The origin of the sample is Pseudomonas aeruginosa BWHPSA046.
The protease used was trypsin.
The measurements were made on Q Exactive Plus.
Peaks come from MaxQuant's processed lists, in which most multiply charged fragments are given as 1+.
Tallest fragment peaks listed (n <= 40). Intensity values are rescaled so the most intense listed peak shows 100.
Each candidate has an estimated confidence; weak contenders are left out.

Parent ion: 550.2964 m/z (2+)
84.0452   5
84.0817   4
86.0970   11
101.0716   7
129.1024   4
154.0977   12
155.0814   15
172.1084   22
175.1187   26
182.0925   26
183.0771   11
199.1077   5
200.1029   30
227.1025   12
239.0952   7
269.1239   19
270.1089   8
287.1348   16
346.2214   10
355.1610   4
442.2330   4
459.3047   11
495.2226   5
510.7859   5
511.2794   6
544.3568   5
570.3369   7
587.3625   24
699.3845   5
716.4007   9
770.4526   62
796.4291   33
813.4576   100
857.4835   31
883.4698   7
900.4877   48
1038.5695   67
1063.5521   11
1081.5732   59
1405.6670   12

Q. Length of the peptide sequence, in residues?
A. 9 residues.

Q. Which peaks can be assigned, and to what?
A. 84.0452: imm E-H2O; 86.0970: imm L/I; 101.0716: a1; 172.1084: a2; 175.1187: y1; 182.0925: b2-H2O; 183.0771: b2-NH3; 199.1077: internal-PE-CO; 200.1029: b2; 227.1025: internal-PE; 269.1239: b3-H2O; 270.1089: b3-NH3; 287.1348: b3; 346.2214: y2; 355.1610: internal-PEQ; 442.2330: y7-NH3^2+; 459.3047: y3; 495.2226: b5-H2O; 570.3369: y4-NH3; 587.3625: y4; 699.3845: y5-NH3; 716.4007: y5; 796.4291: y6-NH3; 813.4576: y6; 883.4698: y7-NH3; 900.4877: y7

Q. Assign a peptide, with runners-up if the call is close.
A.
#1 QASPEQIK[Carbamyl]R - 90%

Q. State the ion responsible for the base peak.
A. The peak at m/z 813.4576 belongs to y6, i.e. the last 6 residues (PEQIKR), charge 1+.

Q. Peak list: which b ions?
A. b2 and b3.